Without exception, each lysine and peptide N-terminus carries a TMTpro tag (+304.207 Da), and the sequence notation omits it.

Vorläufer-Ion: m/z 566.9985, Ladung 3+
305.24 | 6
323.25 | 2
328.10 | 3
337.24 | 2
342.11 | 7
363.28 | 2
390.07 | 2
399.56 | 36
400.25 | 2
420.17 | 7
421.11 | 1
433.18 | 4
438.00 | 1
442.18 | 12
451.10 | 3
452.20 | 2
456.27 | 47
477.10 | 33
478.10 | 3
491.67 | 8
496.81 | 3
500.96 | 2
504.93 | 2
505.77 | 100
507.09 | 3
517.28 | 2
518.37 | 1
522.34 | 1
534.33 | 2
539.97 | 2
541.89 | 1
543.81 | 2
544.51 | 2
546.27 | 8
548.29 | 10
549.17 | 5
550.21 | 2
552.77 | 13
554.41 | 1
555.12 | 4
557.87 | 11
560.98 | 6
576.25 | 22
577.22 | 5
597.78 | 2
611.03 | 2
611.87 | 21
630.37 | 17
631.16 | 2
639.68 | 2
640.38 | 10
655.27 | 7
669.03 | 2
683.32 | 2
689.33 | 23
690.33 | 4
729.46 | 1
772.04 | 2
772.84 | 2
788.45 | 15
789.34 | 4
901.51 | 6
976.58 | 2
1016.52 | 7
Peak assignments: 399.56: b4++; 420.17: y4; 421.11: y4 iso1; 433.18: b1; 442.18: y9-H2O++; 456.27: b5++; 477.10: y5; 478.10: y5 iso1; 496.81: b6-H2O++; 505.77: b6++; 546.27: b2; 576.25: y6; 611.87: b8++; 640.38: b9++; 689.33: y7; 690.33: y7 iso1; 788.45: y8; 789.34: y8 iso1; 901.51: y9; 1016.52: y10
Candidate sequences:
1. QIHDIVLVGGSTR | moderate
2. QIHDLVLVGGSTR | very weak
Leucine and isoleucine cannot be told apart here.

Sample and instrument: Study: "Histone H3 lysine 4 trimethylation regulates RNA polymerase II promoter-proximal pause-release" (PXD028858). Sampled organism(s): Mus musculus. The study asks how acute loss of H3K4me3, induced by auxin-triggered degradation of the SET1/COMPASS subunit DPY30 in mouse embryonic stem cells, affects RNA polymerase II transcription. In this dataset the RNA polymerase II interactome is compared between DMSO-treated (0 h) and auxin-treated (8 h) DPY30-mAID cells, using RNA polymerase II and IgG immunoprecipitations quantified together by TMTpro multiplexing. Sample details: strain: E14 embryonic stem cells, DPY30-mAID; material: cells; extract: immunoprecipitate; mixed conditions: vehicle (DMSO) 0 h and auxin 8 h; anti-RNA polymerase II and IgG control pull-downs. Digestion enzyme: trypsin. Instrument: Orbitrap Fusion Lumos; fragmentation: CID. Fragments were measured at unit resolution, so match them within 0.5 m/z.